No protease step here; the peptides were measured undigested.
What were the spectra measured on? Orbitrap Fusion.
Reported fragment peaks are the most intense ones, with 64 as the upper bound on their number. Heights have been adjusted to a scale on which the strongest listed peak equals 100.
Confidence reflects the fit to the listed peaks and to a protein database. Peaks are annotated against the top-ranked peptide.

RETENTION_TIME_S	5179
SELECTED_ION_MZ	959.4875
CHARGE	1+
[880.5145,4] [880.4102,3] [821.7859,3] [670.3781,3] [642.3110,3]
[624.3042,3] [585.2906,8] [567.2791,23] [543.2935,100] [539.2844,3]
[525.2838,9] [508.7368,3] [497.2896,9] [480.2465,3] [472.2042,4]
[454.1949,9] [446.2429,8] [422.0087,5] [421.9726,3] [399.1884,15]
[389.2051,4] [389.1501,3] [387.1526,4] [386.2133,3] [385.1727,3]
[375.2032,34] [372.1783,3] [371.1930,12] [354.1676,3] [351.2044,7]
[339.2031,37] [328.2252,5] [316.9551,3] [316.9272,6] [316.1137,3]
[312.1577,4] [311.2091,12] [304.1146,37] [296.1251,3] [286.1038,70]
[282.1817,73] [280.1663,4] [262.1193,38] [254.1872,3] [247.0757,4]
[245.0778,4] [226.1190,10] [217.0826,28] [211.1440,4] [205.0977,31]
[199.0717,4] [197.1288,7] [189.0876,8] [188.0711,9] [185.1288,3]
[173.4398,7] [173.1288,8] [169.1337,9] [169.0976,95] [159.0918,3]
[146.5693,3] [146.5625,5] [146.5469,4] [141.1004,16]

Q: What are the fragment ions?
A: 205.0977 y_1 | 262.1193 y_2 | 375.2032 y_3 | 446.2429 y_4 | 543.2935 y_5 | 217.0826 b_2 | 304.1146 b_3 | 585.2906 b_6 | 399.1884 b_4-H2O | 567.2791 b_6-H2O | 189.0876 a_2 | 282.1817 int(IPA) | 339.2031 int(PALG) | 159.0918 imm(W)

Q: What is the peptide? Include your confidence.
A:
1. SESIPALGW 99%

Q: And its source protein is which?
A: Adenylyl cyclase-associated protein 2 (CAP2, P40123), residues 137 to 145.

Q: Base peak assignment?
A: m/z 543.2935 is y_5: the last 5 residues (PALGW), charge 1+.

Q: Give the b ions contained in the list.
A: b2, b3 and b6.